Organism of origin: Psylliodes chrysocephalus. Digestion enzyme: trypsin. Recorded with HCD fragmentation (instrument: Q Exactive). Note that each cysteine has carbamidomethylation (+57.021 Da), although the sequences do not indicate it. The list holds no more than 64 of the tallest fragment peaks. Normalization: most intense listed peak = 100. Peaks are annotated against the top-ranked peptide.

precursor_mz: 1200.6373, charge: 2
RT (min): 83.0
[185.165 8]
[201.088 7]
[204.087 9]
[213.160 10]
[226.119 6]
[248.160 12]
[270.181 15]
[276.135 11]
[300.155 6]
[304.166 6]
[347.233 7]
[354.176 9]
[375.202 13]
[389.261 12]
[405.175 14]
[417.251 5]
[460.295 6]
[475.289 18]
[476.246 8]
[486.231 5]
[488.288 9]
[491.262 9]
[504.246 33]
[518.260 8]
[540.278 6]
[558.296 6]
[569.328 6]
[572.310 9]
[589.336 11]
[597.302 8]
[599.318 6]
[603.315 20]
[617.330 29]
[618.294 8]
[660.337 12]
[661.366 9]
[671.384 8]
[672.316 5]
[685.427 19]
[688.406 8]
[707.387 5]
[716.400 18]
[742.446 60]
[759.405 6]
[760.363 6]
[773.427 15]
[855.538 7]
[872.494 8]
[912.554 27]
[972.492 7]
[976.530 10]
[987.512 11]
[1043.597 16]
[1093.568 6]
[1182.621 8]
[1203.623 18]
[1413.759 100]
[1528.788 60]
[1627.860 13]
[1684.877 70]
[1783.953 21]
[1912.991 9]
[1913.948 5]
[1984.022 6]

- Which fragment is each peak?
  y2 +TK at 248.160; y3 +V at 347.233; y5 +GA at 475.289; y7 +PI at 685.427; y8 +G at 742.446; y9 +I at 855.538; y10 +G at 912.554; y11 +M at 1043.597; y12 +C at 1203.623; y14 +PL at 1413.759; y14++ at 707.387; y15 +D at 1528.788; y16 +V at 1627.860; y17 +G at 1684.877; y18 +V at 1783.953; y19 +E at 1912.991; y20 +A at 1984.022; b2 +IV at 213.160; b3 +G at 270.181; b4 +F at 417.251; b5 +A at 488.288; b6 +E at 617.330; b7 +V at 716.400; b8 +G at 773.427; b9 +V at 872.494; b10 +D at 987.512; b6-H2O at 599.318; a2 at 185.165; a5 at 460.295; a6 at 589.336; a7 at 688.406; internal AE at 201.088; internal GFA at 276.135; internal AEV at 300.155; internal VGF at 304.166; internal VGFA at 375.202; internal GFAE at 405.175

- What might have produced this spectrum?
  {"IVGFAEVGVDPLCMGIGPIGAVTK": "99%"}

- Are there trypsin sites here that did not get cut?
  Zero missed sites.